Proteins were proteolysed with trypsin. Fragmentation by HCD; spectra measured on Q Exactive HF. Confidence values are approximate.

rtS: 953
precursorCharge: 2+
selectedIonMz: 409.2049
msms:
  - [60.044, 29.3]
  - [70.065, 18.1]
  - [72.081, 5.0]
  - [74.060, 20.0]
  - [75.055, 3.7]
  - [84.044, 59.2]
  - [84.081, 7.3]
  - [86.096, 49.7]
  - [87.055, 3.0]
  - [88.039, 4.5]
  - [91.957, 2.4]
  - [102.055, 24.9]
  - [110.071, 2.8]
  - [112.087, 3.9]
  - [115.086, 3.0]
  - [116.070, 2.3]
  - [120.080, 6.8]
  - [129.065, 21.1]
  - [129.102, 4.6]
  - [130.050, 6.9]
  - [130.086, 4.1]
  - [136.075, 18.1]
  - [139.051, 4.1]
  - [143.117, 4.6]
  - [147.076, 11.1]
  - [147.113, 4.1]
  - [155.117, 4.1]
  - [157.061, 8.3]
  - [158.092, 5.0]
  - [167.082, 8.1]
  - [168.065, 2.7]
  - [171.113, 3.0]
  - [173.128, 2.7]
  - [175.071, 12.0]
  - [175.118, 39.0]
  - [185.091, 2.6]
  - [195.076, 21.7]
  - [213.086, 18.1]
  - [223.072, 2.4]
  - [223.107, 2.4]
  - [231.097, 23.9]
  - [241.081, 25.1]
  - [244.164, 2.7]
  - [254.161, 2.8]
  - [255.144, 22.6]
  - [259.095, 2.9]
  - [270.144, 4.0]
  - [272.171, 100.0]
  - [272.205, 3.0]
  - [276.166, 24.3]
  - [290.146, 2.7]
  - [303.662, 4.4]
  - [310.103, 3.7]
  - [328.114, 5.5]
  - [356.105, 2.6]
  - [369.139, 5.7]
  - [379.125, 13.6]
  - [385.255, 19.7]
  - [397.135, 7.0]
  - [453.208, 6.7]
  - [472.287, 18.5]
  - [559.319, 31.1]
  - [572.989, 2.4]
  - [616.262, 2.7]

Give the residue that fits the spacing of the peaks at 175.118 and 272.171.
Taking the difference yields 97.053, in agreement with proline (P), residue mass 97.053.

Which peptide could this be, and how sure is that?
1. EESSIPR	99%

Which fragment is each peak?
60.044 imm S, 70.065 imm P, 84.044 imm E-H2O, 86.096 imm L/I, 102.055 a(1), 112.087 imm R-NH3, 147.076 internal-SS-CO, 157.061 internal-SS-H2O, 158.092 y(1)-NH3, 175.071 internal-SS, 175.118 y(1), 231.097 a(2), 241.081 b(2)-H2O, 254.161 y(2)-H2O, 255.144 y(2)-NH3, 259.095 b(2), 272.171 y(2), 328.114 b(3)-H2O, 385.255 y(3), 472.287 y(4), 559.319 y(5)

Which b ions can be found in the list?
b2.

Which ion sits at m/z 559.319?
It is y(5) at m/z 559.319: the last 5 residues (SSIPR), charge 1+.